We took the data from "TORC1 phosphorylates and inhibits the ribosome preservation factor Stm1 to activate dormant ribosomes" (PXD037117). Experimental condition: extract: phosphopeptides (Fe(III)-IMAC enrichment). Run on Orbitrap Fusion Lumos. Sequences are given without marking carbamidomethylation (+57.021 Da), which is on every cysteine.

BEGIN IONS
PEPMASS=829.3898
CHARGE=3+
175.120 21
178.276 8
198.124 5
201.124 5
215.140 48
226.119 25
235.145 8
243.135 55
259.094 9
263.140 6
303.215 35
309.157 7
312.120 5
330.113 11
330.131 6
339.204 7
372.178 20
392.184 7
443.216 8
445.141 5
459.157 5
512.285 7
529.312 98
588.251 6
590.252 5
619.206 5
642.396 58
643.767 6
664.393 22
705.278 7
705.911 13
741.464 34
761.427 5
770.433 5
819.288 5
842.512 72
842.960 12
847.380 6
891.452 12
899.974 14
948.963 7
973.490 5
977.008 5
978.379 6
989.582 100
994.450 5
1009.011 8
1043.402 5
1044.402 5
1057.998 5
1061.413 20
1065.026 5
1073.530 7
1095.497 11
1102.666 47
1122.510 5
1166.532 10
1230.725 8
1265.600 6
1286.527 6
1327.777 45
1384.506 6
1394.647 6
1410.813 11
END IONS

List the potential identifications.
IEEAM(+15.99)DGSET(+79.97)PQLFTVLPEKR (0.99)

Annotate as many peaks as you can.
175.120: y1 | 303.215: y2 | 529.312: y4 | 642.396: y5 | 741.464: y6 | 842.512: y7 | 989.582: y8 | 1102.666: y9 | 1230.725: y10 | 1327.777: y11 | 664.393: y11^2+ | 891.452: y15^2+ | 948.963: y16^2+ | 1057.998: y18^2+ | 1122.510: y19^2+ | 243.135: b2 | 372.178: b3 | 443.216: b4 | 590.252: b5 | 705.278: b6 | 978.379: b9 | 1384.506: b12 | 512.285: y4-NH3 | 1410.813: y12-H3PO4 | 705.911: y12-H3PO4^2+ | 770.433: y13-H3PO4^2+ | 899.974: y16-H3PO4^2+ | 973.490: y17-H3PO4^2+ | 1009.011: y18-H3PO4^2+ | 1073.530: y19-H3PO4^2+ | 1061.413: b10-H3PO4 | 1286.527: b12-H3PO4 | 215.140: a2 | 198.124: int. PQ-CO | 201.124: int. TV | 226.119: int. PQ | 259.094: int. EE | 312.120: int. EEA-H2O | 330.131: int. EEA | 339.204: int. PQL

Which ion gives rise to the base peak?
m/z: 989.582 | Ion: y8 | Description: the last 8 residues (FTVLPEKR), charge 1+

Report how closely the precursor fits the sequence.
theoretical_mz=829.3889; error=+1.1 ppm.

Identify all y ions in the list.
y1, y2, y4, y5, y6, y7, y8, y9, y10, y11, y15, y16, y18 and y19.